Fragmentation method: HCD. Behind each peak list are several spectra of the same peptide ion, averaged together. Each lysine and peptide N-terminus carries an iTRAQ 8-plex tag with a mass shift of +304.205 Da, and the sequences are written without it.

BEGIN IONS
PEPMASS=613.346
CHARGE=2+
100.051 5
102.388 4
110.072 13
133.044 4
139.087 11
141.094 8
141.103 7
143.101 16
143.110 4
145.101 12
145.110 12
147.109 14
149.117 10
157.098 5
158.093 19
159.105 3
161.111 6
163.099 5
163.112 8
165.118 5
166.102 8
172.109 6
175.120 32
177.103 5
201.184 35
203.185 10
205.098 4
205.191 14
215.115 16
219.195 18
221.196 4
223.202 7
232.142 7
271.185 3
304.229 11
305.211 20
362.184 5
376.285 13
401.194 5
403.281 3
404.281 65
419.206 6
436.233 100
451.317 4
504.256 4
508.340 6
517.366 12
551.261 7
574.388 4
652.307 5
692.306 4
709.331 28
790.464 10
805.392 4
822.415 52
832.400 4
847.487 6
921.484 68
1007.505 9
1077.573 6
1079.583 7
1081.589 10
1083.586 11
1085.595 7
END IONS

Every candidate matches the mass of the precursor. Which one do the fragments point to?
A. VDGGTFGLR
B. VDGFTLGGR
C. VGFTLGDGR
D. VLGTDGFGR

Answer: D (VLGTDGFGR).

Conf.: 0.99
Labelled peaks: y_1 +R at 175.120 | y_2 +G at 232.142 | y_4 +GF at 436.233 | y_5 +D at 551.261 | y_6 +T at 652.307 | y_7 +G at 709.331 | y_8 +L at 822.415 | b_1 +V at 404.281 | b_2 +L at 517.366 | b_3 +G at 574.388 | b_5 +TD at 790.464 | b_6 +G at 847.487 | y_1-NH3 at 158.093 | y_2-NH3 at 215.115 | y_3-NH3 at 362.184 | y_4-NH3 at 419.206 | y_7-NH3 at 692.306 | y_8-NH3 at 805.392 | a_1 at 376.285 | int GF-CO at 177.103 | int GF at 205.098 | cleaved tag at 305.211